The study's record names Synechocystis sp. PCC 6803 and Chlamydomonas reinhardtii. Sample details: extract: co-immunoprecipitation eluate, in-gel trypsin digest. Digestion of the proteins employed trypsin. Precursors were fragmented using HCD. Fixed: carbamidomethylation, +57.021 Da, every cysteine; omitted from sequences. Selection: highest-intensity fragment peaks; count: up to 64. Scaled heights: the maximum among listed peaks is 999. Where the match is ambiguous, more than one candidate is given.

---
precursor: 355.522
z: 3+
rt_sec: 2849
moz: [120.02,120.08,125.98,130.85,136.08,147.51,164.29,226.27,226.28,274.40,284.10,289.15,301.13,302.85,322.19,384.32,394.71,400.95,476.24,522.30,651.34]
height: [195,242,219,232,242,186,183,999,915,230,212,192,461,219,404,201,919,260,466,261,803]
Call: LYHESLFR (very strong)
Explained intensity: 47%; Backbone bonds with an ion: 5 of 7; Organism: Chlamydomonas reinhardtii; Neutral mass: 1063.544 Da
Ions assigned:
- y2, 322.19
- y4, 522.30
- y5, 651.34
- y6^2, 394.71
- y7^2, 476.24
- int. YH, 301.13
- imm. F, 120.08
- imm. Y, 136.08